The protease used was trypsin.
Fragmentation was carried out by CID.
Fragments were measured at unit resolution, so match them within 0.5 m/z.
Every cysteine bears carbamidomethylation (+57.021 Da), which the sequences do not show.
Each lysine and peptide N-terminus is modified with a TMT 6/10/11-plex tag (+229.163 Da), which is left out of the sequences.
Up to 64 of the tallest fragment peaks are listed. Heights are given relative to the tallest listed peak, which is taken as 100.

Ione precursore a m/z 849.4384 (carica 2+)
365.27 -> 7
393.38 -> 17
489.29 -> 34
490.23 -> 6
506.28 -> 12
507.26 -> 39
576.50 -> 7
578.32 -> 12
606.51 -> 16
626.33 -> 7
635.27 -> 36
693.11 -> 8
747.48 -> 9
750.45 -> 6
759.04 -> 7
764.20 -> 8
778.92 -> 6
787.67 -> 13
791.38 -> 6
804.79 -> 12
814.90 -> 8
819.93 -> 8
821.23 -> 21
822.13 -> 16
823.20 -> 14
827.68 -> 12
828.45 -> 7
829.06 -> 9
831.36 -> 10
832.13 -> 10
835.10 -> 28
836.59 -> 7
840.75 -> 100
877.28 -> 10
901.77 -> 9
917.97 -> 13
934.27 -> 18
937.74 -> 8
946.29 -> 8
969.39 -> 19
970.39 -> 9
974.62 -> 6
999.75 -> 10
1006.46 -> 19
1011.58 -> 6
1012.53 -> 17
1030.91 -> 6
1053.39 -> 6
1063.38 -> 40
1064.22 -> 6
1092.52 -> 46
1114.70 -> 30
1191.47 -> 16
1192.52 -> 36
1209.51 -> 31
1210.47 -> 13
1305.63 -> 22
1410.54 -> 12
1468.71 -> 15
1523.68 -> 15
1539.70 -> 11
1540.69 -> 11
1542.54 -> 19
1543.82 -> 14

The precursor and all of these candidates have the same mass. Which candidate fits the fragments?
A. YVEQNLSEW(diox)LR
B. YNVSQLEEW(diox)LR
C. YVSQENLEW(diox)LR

Choice B (YNVSQLEEW(diox)LR). Per candidate, the matched b and y ions number 9 for A, 17 for B and 9 for C.

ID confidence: strong
Identified fragments:
  840.75 p-H2O^2+
  1092.52 y8
  1063.38 b7
  507.26 b2
  1192.52 b8
  635.27 y4
  489.29 b2-H2O
  1305.63 y10
  821.23 b5
  934.27 b6
  393.38 b1
  606.51 b3
  1191.47 y9
  1523.68 b10
  506.28 y3
  1410.54 b9
  578.32 a3
  877.28 y6
  693.11 b4
  764.20 y5
  365.27 a1
  1064.22 b7 13C